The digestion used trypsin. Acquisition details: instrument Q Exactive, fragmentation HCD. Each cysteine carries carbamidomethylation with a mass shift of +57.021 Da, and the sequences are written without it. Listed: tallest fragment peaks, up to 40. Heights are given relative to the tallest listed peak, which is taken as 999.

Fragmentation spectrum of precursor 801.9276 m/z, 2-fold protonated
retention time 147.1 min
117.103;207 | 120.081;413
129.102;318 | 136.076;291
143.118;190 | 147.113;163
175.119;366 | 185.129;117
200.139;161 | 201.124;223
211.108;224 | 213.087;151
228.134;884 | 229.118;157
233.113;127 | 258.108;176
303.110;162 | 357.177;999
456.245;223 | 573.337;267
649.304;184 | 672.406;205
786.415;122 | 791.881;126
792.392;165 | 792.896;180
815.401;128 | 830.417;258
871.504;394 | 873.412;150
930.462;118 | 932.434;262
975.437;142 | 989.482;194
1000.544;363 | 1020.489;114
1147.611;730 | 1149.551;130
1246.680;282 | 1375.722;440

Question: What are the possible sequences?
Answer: VQEVFEAQVNQALK (secure)

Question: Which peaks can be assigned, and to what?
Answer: imm F = 120.081, y1-H2O = 129.102, y1 = 147.113, internal-AL = 185.129, a2 = 200.139, internal-EV-CO = 201.124, b2-NH3 = 211.108, b2 = 228.134, internal-EV = 229.118, internal-QE = 258.108, b3 = 357.177, b4 = 456.245, y5 = 573.337, y6 = 672.406, y8 = 871.504, y9 = 1000.544, y10 = 1147.611, y11 = 1246.680, y12 = 1375.722

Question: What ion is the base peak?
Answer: It is b3 at m/z 357.177: the first 3 residues (VQE), charge 1+.

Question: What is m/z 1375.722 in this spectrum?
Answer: At m/z 1375.722: y12, corresponding to the last 12 residues (EVFEAQVNQALK), charge 1+.

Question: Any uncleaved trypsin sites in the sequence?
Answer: No site was missed.

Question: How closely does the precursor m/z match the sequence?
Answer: -0.4 ppm, based on a calculated m/z of 801.9279.